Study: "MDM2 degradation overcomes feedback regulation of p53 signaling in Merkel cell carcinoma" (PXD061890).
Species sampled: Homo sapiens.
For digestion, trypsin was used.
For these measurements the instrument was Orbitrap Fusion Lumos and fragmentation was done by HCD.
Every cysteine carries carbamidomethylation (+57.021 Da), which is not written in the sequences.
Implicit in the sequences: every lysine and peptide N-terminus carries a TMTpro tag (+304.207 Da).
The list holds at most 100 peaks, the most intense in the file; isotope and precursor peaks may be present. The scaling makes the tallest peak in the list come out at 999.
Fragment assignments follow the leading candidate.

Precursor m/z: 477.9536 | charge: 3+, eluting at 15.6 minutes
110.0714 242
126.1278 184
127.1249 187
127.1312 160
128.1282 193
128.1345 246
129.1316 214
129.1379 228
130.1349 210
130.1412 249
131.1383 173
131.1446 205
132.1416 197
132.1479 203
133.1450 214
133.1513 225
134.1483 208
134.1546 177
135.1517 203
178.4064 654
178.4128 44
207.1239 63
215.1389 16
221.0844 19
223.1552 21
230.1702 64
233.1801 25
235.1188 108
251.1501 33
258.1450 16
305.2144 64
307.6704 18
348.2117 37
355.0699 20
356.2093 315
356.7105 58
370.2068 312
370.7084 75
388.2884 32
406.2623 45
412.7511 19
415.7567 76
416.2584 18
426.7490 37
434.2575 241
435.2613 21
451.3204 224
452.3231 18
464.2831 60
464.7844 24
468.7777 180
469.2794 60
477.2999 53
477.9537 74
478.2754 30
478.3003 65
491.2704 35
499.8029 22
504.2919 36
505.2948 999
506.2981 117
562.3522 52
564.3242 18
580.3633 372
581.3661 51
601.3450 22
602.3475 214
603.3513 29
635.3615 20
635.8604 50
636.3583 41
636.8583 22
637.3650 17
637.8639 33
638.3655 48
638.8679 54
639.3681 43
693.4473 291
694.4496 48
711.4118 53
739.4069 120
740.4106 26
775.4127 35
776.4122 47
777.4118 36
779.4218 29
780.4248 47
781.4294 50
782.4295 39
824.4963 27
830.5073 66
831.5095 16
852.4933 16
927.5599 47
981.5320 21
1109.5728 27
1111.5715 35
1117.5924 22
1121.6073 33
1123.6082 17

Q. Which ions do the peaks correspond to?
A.
y1 451.3204
y2 580.3633
y3 693.4473
y4 830.5073
y4²⁺ 415.7567
y5 927.5599
y5²⁺ 464.2831
y6²⁺ 499.8029
b1 434.2575
b2 505.2948
b3 602.3475
b4 739.4069
b4²⁺ 370.2068
b5 852.4933
b5²⁺ 426.7490
b6 981.5320
b6²⁺ 491.2704
y2-H2O 562.3522
a1 406.2623
a4 711.4118
a5 824.4963
parent³⁺ 477.9537
int(PH-CO) 207.1239
int(HL-CO) 223.1552
int(PH) 235.1188
int(HL) 251.1501
imm. H 110.0714
intact tag 305.2144
reporter 126.1278
reporter 127.1249
reporter 127.1312
reporter 128.1282
reporter 128.1345
reporter 129.1316
reporter 129.1379
reporter 130.1349
reporter 130.1412
reporter 131.1383
reporter 131.1446
reporter 132.1416
reporter 132.1479
reporter 133.1450
reporter 133.1513
reporter 134.1483
reporter 134.1546
reporter 135.1517
b4²⁺ 13C 370.7084
y4²⁺ 13C 416.2584
b1 13C 435.2613
y1 13C 452.3231
y5²⁺ 13C 464.7844
b2 13C 506.2981
y2 13C 581.3661
b3 13C 603.3513
y3 13C 694.4496
b4 13C 740.4106
y4 13C 831.5095

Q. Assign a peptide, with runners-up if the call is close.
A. {"EAPHLEK": "very strong, 99%"}